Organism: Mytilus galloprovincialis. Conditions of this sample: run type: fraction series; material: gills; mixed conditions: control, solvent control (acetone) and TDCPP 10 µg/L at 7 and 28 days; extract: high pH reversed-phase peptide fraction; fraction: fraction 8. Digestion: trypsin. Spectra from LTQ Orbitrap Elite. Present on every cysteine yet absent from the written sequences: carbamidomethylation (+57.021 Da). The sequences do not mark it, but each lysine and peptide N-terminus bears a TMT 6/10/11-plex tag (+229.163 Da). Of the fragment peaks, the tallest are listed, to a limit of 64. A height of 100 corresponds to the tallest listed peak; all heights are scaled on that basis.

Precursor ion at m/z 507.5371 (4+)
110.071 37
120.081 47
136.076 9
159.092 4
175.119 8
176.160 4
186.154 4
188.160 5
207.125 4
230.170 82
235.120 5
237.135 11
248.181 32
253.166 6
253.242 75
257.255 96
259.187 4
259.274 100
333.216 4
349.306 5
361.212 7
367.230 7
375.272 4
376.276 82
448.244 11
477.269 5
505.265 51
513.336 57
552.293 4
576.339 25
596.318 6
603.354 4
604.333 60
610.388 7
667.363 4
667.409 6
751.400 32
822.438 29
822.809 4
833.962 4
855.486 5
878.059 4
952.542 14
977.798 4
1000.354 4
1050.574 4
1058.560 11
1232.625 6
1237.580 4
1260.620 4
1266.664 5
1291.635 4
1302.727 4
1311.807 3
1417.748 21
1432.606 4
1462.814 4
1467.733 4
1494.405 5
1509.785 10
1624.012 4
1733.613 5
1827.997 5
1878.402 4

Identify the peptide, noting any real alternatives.
1. MSGVFAPRPSTGPHK (99%)

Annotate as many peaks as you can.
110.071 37 imm H
120.081 47 imm F
136.076 9 n/a
159.092 4 n/a
175.119 8 n/a
176.160 4 n/a
186.154 4 n/a
188.160 5 n/a
207.125 4 internal PH-CO
230.170 82 cleaved tag
235.120 5 internal PH
237.135 11 n/a
248.181 32 n/a
253.166 6 n/a
253.242 75 n/a
257.255 96 n/a
259.187 4 n/a
259.274 100 n/a
333.216 4 a1+
349.306 5 n/a
361.212 7 b1+
367.230 7 n/a
375.272 4 n/a
376.276 82 y1+
448.244 11 b2+
477.269 5 a3+
505.265 51 b3+
513.336 57 y2+
552.293 4 n/a
576.339 25 a4+
596.318 6 internal PRPSTG
603.354 4 y9++
604.333 60 b4+
610.388 7 y3+
667.363 4 n/a
667.409 6 y4+
751.400 32 b5+
822.438 29 b6+
822.809 4 n/a
833.962 4 y14++
855.486 5 y6+
878.059 4 n/a
952.542 14 y7+
977.798 4 n/a
1000.354 4 n/a
1050.574 4 n/a
1058.560 11 b8-NH3+
1232.625 6 n/a
1237.580 4 n/a
1260.620 4 n/a
1266.664 5 n/a
1291.635 4 n/a
1302.727 4 n/a
1311.807 3 n/a
1417.748 21 b12+
1432.606 4 n/a
1462.814 4 n/a
1467.733 4 n/a
1494.405 5 n/a
1509.785 10 n/a
1624.012 4 n/a
1733.613 5 n/a
1827.997 5 n/a
1878.402 4 n/a

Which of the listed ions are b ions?
b1, b2, b3, b4, b5, b6 and b12.

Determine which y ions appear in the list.
y1, y2, y3, y4, y6, y7, y9 and y14.

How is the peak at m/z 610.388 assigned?
The signal at m/z 610.388 is annotated y3+: the last 3 residues (PHK), charge 1+.

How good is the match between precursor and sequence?
The calculated m/z comes out at 507.5370, for an error of +0.2 ppm.